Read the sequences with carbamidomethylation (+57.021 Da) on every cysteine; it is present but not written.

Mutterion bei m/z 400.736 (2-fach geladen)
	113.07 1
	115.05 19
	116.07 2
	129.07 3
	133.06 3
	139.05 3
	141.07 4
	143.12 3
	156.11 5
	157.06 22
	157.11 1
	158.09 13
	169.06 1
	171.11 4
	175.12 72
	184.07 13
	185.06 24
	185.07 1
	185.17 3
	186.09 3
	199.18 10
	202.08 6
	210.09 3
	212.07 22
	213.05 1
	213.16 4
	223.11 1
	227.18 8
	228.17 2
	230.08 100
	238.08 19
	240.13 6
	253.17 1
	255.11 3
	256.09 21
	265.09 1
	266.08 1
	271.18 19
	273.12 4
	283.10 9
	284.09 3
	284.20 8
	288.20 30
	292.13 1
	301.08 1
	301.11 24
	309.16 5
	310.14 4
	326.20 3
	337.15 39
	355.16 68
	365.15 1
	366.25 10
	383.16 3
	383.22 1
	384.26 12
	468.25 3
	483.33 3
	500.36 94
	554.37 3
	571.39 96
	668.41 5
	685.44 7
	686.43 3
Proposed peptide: N[Deamidated]NAVLLR 90%; NN[Deamidated]AVLLR 5%
Elemental formula: C34H61N11O11; Theoretical neutral mass: 799.4552 Da; Explained intensity: 66%; Bond coverage: 5 of 6; Protein: Enoyl-CoA delta isomerase 2 (ECI2, O75521); Location: 219-225; Precursor neutral mass: 799.457 Da
Peak assignments (top candidate):
int(AV-CO) 143.12
y1-H2O 157.11
y1-NH3 158.09
int(AV) 171.11
y1 175.12
int(VL-CO) 185.17
int(NA) 186.09
int(LL-CO) 199.18
a2 202.08
b2-H2O 212.07
b2-NH3 213.05
int(VL) 213.16
int(LL) 227.18
b2 230.08
y2-NH3 271.18
a3 273.12
b3-H2O 283.10
b3-NH3 284.09
int(AVL) 284.20
y2 288.20
b3 301.11
b4-NH3 383.16
y3-NH3 384.26
y4-NH3 483.33
y4 500.36
y5-NH3 554.37
y5 571.39
y6-NH3 668.41
y6 685.44

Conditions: The sample comes from Homo sapiens. Digestion of the proteins employed trypsin. The fragmentation method was HCD.